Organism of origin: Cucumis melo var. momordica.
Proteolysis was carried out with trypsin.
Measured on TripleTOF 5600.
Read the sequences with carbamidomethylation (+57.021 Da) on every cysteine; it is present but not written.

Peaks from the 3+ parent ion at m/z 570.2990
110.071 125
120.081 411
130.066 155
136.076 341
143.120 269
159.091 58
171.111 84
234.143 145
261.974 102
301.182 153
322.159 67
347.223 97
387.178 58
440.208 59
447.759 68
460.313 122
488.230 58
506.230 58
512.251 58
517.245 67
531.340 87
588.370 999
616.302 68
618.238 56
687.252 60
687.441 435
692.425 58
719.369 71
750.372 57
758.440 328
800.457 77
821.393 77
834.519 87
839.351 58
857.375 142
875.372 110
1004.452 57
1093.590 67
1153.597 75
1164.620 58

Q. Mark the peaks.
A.
imm F: 120.081
a2+: 143.120
b2+: 171.111
y2+: 234.143
y3+: 347.223
y4+: 460.313
b5+: 488.230
y5+: 531.340
y6+: 588.370
b7+: 616.302
y7+: 687.441
y8+: 834.519
b10-H2O+: 857.375
b10+: 875.372
b11-H2O+: 1004.452
y11+: 1093.590
y12+: 1164.620

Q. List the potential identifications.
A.
#1 AVDTTGAGDSFVGALLSK, 99%

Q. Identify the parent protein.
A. fructokinase (E5676_scaffold266G00960, A0A5D3DLT4), residues 262 to 279.